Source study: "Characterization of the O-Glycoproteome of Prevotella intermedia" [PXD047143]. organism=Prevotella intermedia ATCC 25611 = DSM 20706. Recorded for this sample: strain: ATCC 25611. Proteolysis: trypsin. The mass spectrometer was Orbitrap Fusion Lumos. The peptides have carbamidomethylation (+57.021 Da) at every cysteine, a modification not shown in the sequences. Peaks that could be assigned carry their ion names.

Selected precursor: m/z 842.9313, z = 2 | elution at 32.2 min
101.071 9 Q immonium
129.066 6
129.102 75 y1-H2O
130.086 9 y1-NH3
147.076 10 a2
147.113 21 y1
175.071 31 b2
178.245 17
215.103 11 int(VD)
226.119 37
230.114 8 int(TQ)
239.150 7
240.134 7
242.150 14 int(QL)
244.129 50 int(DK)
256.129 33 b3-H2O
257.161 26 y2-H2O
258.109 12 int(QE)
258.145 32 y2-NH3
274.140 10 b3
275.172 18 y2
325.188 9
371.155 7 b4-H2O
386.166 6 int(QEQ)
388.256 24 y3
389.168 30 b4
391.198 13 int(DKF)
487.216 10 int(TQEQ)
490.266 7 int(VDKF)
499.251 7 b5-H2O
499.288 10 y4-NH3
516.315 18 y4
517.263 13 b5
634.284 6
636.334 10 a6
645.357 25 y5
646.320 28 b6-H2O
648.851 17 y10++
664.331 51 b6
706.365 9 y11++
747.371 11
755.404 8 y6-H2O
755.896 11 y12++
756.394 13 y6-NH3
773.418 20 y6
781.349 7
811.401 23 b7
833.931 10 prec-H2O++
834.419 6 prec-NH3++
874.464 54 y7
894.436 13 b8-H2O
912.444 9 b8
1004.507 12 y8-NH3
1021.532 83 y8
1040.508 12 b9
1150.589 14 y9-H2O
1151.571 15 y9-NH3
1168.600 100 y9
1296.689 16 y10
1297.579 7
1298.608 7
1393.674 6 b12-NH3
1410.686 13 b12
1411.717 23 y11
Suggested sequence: SSVDKFFTQEQLQK
Confidence in the match: confident
Elemental formula: C75H117N19O25
Calculated monoisotopic mass: 1683.8468 Da
Error: +0.7 ppm
Intensity explained: 90%
Cleavages seen: 12 of 13
From protein: Aspartate--tRNA ligase (aspS, A0A2D3NFK7)
Position in protein: 363-376
Protein's organism: Prevotella intermedia
Neutral mass: 1683.848 Da
Stretches of unproven order: none